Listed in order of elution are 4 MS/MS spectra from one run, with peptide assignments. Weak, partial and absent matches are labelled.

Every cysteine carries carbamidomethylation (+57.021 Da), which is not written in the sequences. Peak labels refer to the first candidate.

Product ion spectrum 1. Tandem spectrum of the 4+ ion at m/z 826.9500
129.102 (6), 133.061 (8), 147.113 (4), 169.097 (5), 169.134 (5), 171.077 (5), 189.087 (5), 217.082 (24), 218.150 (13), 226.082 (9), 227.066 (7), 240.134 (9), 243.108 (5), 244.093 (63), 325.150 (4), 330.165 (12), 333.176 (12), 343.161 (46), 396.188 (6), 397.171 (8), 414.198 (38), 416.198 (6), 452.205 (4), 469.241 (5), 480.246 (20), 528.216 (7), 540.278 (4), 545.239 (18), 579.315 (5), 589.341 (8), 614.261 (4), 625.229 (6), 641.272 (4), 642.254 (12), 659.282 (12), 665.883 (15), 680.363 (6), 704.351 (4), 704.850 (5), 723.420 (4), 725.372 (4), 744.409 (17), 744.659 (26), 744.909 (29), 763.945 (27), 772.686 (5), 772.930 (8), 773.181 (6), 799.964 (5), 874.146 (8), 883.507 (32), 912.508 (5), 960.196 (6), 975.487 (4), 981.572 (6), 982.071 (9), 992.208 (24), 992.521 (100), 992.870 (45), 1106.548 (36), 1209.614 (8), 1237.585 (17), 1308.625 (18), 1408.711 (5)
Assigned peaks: y13^2 at 665.883, y15^2 +PV at 763.945, y18^2 +PAA at 883.507, y18^3 at 589.341, y20^2 +PV at 981.572, y26^3 at 874.146, y30^3 at 992.208, y30^4 at 744.409, b2 +TD at 217.082, b3 +L at 330.165, a2 at 189.087, y30^4 M+1 at 744.659, y30^4 M+2 at 744.909, y20^2 M+1 at 982.071
Best candidate: TDLPGSLGQSEEKPVPAAPVPSPVAPAPVPSRR selected as M+1
How sure: 0.60
Alternatives: something unlisted (0.40)

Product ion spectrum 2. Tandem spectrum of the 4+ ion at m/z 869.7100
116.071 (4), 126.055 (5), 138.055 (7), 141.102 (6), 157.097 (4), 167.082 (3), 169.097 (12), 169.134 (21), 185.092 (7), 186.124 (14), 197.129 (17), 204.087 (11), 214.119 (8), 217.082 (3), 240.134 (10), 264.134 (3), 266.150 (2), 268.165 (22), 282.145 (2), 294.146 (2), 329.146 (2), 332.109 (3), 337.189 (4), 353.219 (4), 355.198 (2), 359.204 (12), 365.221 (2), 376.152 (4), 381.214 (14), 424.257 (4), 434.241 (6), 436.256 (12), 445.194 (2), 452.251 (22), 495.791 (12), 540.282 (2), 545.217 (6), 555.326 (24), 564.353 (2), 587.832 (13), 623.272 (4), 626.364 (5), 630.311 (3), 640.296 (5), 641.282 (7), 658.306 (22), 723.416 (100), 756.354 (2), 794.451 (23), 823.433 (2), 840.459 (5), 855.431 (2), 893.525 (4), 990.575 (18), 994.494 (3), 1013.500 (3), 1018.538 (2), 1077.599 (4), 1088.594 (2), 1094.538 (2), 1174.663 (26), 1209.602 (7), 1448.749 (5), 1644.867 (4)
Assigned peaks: y3 +PSR at 359.204, y5 +PV at 555.326, y6 +A at 626.364, y7 +P at 723.416, y8 +A at 794.451, y9 +V at 893.525, y10 +P at 990.575, y10^2 at 495.791, y11 +S at 1077.599, y12 +P at 1174.663, y12^2 at 587.832, b2 +NV at 214.119, b3 +D at 329.146, b5 +TD at 545.217, b6 +L at 658.306, b6-H2O at 640.296, b6-NH3 at 641.282, b10-H2O at 994.494, a2 at 186.124, a6 at 630.311, int. PA-CO at 141.102, int. PS-CO at 157.097, int. PS-H2O at 167.082, int. PA at 169.097, int. PV-CO at 169.134, int. PS at 185.092, int. PV at 197.129, int. DT at 217.082, int. PAA at 240.134, int. PSP-H2O at 264.134, int. PAP at 266.150, int. LPG at 268.165, int. PSP at 282.145, int. DTD at 332.109, int. PAAP at 337.189, int. EKP at 355.198, int. PVPA at 365.221, int. PVPS at 381.214, int. PVPAA at 436.256, int. DTDL at 445.194, int. PSPVA at 452.251, int. PGSLGQ at 540.282
Best candidate: NVDTDLPGSLGQSEEKPVPAAPVPSPVAPAPVPSR
How sure: 0.90
Modified residues: none
Theoretical neutral mass: 3474.7995 Da

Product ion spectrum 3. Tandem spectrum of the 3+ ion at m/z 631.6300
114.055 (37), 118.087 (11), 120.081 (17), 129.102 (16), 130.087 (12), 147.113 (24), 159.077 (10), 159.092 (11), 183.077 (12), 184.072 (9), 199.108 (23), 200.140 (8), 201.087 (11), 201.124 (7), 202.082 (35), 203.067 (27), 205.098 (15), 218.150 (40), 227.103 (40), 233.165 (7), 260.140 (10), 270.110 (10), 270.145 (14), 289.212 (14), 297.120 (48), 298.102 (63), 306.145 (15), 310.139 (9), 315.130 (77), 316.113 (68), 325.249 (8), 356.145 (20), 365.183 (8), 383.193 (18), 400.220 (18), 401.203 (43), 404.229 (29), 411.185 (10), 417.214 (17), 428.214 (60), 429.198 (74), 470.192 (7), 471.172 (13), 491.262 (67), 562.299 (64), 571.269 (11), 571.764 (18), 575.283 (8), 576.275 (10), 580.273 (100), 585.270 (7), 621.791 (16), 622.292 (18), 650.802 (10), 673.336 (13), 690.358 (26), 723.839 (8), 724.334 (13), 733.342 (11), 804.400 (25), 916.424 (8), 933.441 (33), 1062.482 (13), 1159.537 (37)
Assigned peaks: y1 +K at 147.113, y2 +A at 218.150, y3 +W at 404.229, y4 +S at 491.262, y5 +A at 562.299, y6 +Q at 690.358, y7 +N at 804.400, y8 +E at 933.441, y9 +E at 1062.482, y10 +P at 1159.537, y10^2 at 580.273, b2 +[+43.0058]-AS at 202.082, b5 +NIF at 576.275, y1-H2O at 129.102, y1-NH3 at 130.087, y2-H2O at 200.140, y2-NH3 at 201.124, y6-NH3 at 673.336, y8-NH3 at 916.424, y10-H2O^2 at 571.269, y10-NH3^2 at 571.764, y11-H2O^2 at 621.791, y13-H2O^2 at 723.839, y13-NH3^2 at 724.334, b2-H2O at 184.072, int. GT at 159.077, int. TP at 199.108, int. FG at 205.098, int. PE at 227.103, int. FGT at 306.145, int. PEE at 356.145, int. PEEN at 470.192, imm. F at 120.081, imm. W at 159.092, y11-H2O^2 M+1 at 622.292
Best candidate: [+43.0058]-ASNIFGTPEENQASWAK
How sure: 0.99
Modified residues: carbamylation on the N-terminus
Theoretical neutral mass: 1891.8701 Da

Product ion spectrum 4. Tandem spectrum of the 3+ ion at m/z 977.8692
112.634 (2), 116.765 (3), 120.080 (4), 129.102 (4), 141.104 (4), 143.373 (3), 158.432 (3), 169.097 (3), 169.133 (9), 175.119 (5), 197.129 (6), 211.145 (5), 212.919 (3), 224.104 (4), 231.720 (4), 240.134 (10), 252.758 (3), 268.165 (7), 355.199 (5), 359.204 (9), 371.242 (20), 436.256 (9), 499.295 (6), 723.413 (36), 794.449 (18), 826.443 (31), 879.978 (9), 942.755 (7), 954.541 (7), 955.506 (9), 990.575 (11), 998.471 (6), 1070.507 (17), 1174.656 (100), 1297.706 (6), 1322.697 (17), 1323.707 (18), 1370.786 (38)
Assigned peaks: y1 +R at 175.119, y3 +PS at 359.204, y7 at 723.413, y8 +A at 794.449, y10 +PV at 990.575, y12 +PS at 1174.656, y14 +PV at 1370.786, b2 +LP at 211.145, b3 +G at 268.165, b4 +S at 355.199, b10 at 998.471, b13 +KPV at 1322.697, y27-H2O^2 at 1323.707, int. PA-CO at 141.104, int. PA at 169.097, int. PV-CO at 169.133, int. PV at 197.129, int. PAA at 240.134, int. PVPAA at 436.256
Best candidate: LPGSLGQSEEKPVPAAPVPSPVAPAPVPSR
How sure: 0.90
Modified residues: none
Theoretical neutral mass: 2930.5866 Da

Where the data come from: Sampled organism(s): Homo sapiens. The method of fragmentation was HCD.